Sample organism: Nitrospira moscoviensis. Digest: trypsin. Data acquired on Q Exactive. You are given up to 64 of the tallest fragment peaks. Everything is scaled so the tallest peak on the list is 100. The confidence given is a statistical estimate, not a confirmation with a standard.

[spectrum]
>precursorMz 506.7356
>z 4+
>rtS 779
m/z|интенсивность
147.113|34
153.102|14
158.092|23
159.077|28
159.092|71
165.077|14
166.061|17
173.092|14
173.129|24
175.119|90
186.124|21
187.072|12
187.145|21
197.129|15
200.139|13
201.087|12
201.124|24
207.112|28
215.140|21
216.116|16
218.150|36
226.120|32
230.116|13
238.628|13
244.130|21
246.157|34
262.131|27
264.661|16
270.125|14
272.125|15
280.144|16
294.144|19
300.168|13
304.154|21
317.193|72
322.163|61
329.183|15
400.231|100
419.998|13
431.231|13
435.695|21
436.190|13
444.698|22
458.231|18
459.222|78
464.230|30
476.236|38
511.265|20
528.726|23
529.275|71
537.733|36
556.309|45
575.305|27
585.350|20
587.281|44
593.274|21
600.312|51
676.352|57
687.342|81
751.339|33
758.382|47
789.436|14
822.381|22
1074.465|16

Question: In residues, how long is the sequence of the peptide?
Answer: Number of residues: 17.

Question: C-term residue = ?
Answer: R, that is, arginine.

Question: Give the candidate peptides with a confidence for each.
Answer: (fo)-HRHQWDADKASAEM(ox)AAR (high)

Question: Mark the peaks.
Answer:
175.119,y1+
246.157,y2+
317.193,y3+
464.230,y4+
593.274,y5+
751.339,y7+
822.381,y8+
166.061,b1+
322.163,b2+
459.222,b3+
230.116,b3++
587.281,b4+
294.144,b4++
444.698,b6++
537.733,b8++
158.092,y1-NH3+
300.168,y3-NH3+
400.231,y4-CH4SO+
529.275,y5-CH4SO+
600.312,y6-CH4SO+
687.342,y7-CH4SO+
758.382,y8-CH4SO+
304.154,b2-H2O+
435.695,b6-H2O++
528.726,b8-H2O++
431.231,a3+
159.077,int(AS)
173.092,int(AE-CO)
187.072,int(DA)
200.139,int(KA)
201.087,int(AE)
244.130,int(DK)
159.092,immonium W